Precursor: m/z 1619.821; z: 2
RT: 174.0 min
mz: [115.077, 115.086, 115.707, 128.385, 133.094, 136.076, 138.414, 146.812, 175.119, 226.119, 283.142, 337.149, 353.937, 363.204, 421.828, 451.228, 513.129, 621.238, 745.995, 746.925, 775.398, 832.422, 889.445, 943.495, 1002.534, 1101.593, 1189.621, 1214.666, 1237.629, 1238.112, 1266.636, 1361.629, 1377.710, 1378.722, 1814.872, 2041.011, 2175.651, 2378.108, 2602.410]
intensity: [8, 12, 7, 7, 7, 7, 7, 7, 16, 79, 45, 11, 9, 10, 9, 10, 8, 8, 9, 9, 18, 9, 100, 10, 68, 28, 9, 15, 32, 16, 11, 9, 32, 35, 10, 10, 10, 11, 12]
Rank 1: QEPQPQGPPPAAGAVASYDYLVIGGGSGGLASAR
Match probability: 0.90
PTMs: none
Chemical formula: C142H220N40O47
Protein match: Glutathione reductase, mitochondrial (GSR, P00390)
Position in protein: 48-81
Precursor neutral mass: 3237.627 Da
Annotated peaks: 175.119 = y1 +R | 775.398 = y9 | 832.422 = y10 +G | 889.445 = y11 +G | 1002.534 = y12 +I | 1101.593 = y13 +V | 1214.666 = y14 +L | 2041.011 = y22 | 1237.629 = y27(2+) | 1378.722 = y30(2+) +PQG | 337.149 = b3-H2O | 226.119 = int(PQ) | 451.228 = int(PQPQ) | 136.076 = Y immonium

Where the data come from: The biological material was derived from Homo sapiens. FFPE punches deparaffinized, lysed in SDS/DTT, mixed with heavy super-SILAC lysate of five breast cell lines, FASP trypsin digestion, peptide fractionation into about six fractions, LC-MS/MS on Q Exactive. The sample: material: breast tumour tissue (FFPE) spiked with super-SILAC mix. The enzyme used for digestion was trypsin. Acquired with HCD fragmentation.